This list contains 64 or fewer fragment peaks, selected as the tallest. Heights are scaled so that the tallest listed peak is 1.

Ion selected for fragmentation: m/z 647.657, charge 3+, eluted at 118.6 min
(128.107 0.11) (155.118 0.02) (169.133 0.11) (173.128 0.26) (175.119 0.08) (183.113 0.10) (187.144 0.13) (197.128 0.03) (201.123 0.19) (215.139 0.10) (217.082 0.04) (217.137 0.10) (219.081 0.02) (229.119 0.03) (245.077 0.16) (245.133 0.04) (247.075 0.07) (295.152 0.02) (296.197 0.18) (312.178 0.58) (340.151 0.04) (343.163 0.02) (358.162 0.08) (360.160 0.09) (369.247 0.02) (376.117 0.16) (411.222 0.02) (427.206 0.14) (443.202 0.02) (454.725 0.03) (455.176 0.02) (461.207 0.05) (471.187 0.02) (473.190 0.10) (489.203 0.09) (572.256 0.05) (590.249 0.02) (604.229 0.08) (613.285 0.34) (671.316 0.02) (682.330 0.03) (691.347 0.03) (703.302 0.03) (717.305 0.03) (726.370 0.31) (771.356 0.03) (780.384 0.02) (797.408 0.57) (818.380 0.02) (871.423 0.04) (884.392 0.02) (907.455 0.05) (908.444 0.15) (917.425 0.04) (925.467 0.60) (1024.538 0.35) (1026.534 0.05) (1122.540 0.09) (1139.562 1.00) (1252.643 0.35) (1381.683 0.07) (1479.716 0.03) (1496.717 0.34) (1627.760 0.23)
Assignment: VTLMDEIDVQALWDHR, almost certain, 99%
Modifications: none
Chemical formula: C85H133N23O27S
Monoisotopic mass: 1939.9462 Da
Neutral mass: 1939.949 Da
Ion assignments: y1 175.119 | y2 312.178 | y3 427.206 | y4 613.285 | y5 726.370 | y6 797.408 | y7 925.467 | y8 1024.538 | y9 1139.562 | y10 1252.643 | y11 1381.683 | y11(2+) 691.347 | y12 1496.717 | y13 1627.760 | b2 201.123 | b8 917.425 | y2-17 295.152 | y6-17 780.384 | y7-18 907.455 | y7-17 908.444 | y7-17(2+) 454.725 | y9-17 1122.540 | b2-18 183.113 | b3-18 296.197 | a2 173.128 | int(TL-28) 187.144 | int(TL-18) 197.128 | int(TL) 215.139 | int(DE-28) 217.082 | int(LM-28) 217.137 | int(MD-28) 219.081 | int(ID) 229.119 | int(DE) 245.077 | int(LM) 245.133 | int(MD) 247.075 | int(DEI-18) 340.151 | int(DVQ) 343.163 | int(DEI) 358.162 | int(LMD) 360.160 | int(MDE) 376.117 | int(TLMD) 461.207 | int(DEID) 473.190 | int(LMDE) 489.203

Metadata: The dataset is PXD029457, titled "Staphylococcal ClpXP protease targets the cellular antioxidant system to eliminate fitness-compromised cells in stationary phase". The sample was prepared from Staphylococcus aureus. Enzyme: trypsin. MS used: Orbitrap Fusion Lumos.